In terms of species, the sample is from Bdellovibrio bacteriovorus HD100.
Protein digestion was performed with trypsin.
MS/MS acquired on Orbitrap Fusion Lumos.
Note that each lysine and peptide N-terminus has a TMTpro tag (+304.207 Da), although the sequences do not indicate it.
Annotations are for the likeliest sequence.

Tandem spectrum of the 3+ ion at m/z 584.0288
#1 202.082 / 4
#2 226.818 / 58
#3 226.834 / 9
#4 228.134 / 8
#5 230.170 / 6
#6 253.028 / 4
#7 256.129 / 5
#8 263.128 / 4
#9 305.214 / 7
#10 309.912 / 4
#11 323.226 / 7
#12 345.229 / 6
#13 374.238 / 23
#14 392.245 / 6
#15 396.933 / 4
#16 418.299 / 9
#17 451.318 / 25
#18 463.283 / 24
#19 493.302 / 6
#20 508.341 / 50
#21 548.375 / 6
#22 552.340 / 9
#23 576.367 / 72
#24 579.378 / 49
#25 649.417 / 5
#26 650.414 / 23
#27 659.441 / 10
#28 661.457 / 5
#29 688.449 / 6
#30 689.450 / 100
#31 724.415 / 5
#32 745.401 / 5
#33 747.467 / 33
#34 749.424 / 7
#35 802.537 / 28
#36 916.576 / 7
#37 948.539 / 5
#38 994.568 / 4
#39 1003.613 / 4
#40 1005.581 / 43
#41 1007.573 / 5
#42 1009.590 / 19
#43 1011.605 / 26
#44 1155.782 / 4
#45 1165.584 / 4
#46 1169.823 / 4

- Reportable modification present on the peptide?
  No.

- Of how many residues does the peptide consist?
  A total of 12 residues.

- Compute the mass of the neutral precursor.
  1749.065 Da = 3 × (m/z − 1.00728).

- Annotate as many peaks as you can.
  y1+	451.318
y2+	508.341
y3+	579.378
y4+	650.414
y5+	747.467
y5++	374.238
y7+	948.539
b1+	392.245
b2+	463.283
b3+	576.367
b4+	689.450
b5+	802.537
b6+	916.576
b7+	1003.613
a3+	548.375
a4+	661.457
int. NS	202.082
int. LN	228.134
int. SPA	256.129
intact tag	305.214

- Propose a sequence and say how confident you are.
  - SALILNSPAAGK (confidence 99%)

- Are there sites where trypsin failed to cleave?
  Zero missed sites.

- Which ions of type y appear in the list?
  y1, y2, y3, y4, y5 and y7.

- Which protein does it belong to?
  Cell wall surface anchor family protein (Bd3266, Q6MIA1), residues 956 to 967.